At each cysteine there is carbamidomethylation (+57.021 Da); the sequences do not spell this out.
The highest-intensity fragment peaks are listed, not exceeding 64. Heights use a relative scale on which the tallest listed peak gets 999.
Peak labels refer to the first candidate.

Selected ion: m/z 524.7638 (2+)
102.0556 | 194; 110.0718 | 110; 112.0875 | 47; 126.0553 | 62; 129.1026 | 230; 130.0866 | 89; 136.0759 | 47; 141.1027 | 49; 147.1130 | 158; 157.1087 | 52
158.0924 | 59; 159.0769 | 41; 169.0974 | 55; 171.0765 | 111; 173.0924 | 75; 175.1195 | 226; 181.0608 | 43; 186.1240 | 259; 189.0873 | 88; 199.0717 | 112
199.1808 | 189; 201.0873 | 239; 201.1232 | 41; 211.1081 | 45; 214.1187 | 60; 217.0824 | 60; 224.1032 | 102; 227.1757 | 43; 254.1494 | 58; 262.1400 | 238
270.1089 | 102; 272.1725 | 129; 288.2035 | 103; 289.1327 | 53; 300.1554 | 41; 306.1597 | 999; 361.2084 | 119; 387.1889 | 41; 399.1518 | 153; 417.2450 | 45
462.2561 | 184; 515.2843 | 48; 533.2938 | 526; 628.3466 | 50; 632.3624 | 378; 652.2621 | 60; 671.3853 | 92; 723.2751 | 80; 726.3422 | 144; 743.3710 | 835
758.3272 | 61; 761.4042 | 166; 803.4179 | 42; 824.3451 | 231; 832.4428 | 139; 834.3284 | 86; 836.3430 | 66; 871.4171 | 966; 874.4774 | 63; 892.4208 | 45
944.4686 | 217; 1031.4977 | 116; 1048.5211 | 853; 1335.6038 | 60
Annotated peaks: 147.1130: y1+, 262.1400: y2+, 361.2084: y3+, 462.2561: y4+, 533.2938: y5+, 632.3624: y6+, 761.4042: y7+, 832.4428: y8+, 217.0824: b2+, 129.1026: y1-H2O+, 130.0866: y1-NH3+, 515.2843: y5-H2O+, 199.0717: b2-H2O+, 270.1089: b3-H2O+, 399.1518: b4-H2O+, 102.0556: a1+, 189.0873: a2+, 1048.5211: p+, 300.1554: int. AEV, 387.1889: int. SAEV
Proposed peptide: ESAEVATVDK
Probability: 0.99
Calculated mass: 1047.5084 Da | Matched intensity: 37% | Backbone bonds with an ion: 8 of 9 | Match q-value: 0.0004 | Protein: Intraflagellar transport protein 140 (Tb10.61.2260, Q388F5) | Species: Trypanosoma brucei

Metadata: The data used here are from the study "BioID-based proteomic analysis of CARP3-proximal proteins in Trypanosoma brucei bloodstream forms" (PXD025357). Taxon: Trypanosoma brucei. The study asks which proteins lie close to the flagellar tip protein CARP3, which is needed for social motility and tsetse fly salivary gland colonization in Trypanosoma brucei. Sample conditions: material: cells; time: bloodstream form. Digestion was done with trypsin. MS instrument: Q Exactive. Multiply charged fragments may be listed at their singly charged m/z, since the data were charge-deconvoluted.